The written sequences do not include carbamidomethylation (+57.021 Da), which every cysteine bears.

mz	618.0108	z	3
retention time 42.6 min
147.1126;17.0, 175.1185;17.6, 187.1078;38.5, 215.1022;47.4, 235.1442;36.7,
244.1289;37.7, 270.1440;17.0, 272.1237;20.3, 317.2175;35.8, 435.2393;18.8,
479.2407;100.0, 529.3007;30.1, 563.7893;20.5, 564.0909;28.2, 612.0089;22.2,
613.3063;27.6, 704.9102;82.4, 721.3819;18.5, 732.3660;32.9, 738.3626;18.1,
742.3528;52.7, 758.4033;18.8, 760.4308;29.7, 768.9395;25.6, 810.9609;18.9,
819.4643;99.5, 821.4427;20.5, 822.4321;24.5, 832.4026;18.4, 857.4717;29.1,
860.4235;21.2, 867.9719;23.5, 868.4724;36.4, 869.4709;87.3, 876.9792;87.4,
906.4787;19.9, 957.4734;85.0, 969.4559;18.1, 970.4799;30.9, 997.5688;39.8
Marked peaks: 147.1126 (y1 +K), 317.2175 (y3 +GI), 529.3007 (y5 +PN[Deamidated]), 869.4709 (y8 +PDK), 435.2393 (y8^2), 997.5688 (y9 +K), 704.9102 (y13^2), 768.9395 (y14^2 +Q), 819.4643 (y15^2 +T), 876.9792 (y16^2 +D), 215.1022 (b2 +VD), 760.4308 (y14-17^2), 867.9719 (y16-18^2), 187.1078 (a2), 612.0089 (precursor-18^3), 244.1289 (internal DK), 868.4724 (y16-18^2 iso1)
Leading candidate: VDTQGQLIKPDKPN[Deamidated]GIK
Confidence: very high
Next best: -
Theoretical neutral mass: 1851.0102 Da; Precursor error: +0.2 ppm; Intensity explained: 52%; Organism: Homo sapiens; Residues whose order the peaks leave open: G5-I8, P10-K12, P13-N14, G15-I16

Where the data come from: The biological source of the sample is Homo sapiens. Experimental condition: strain: NB4; material: cells; medium: RPMI-1640; method: label-free nanoLC-MS/MS, Q Exactive, Top10 HCD. Fragmentation was carried out by HCD.